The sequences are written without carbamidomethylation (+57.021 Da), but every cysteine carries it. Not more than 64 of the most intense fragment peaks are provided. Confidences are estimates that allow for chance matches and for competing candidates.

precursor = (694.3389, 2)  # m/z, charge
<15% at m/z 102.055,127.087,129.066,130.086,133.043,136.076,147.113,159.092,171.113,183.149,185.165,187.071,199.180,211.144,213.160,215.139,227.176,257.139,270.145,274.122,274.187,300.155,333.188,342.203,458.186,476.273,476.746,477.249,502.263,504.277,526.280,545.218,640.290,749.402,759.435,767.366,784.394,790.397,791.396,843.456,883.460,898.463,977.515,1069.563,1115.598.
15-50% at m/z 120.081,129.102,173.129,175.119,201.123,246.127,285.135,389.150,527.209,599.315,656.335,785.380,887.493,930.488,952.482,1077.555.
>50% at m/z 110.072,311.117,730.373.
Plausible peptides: {"[+42.0106]-MHFSIPETEVR": "confident, 99%"}
PTMs: acetylation on the N-terminus; Calculated monoisotopic mass: 1386.6602 Da; Precursor error: +2.2 ppm; Order not shown by the fragments: M1-H2, P6-E7, T8-E9
Fragment matches: immonium H at 110.072, y6 at 730.373, b2 at 311.117, y8 at 930.488, y9 at 1077.555, immonium F at 120.081, b4-H2O at 527.209, y1 at 175.119, y2 at 274.187, b4 at 545.218, b3 at 458.186, immonium E at 102.055, b5-H2O at 640.290, y4 at 504.277, y7 at 843.456

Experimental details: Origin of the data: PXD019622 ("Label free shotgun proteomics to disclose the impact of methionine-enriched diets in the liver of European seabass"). The analysed material came from Dicentrarchus labrax. Conditions of this sample: material: liver; time: 85 days of feeding. The digesting enzyme was trypsin. Acquisition was done on Q Exactive.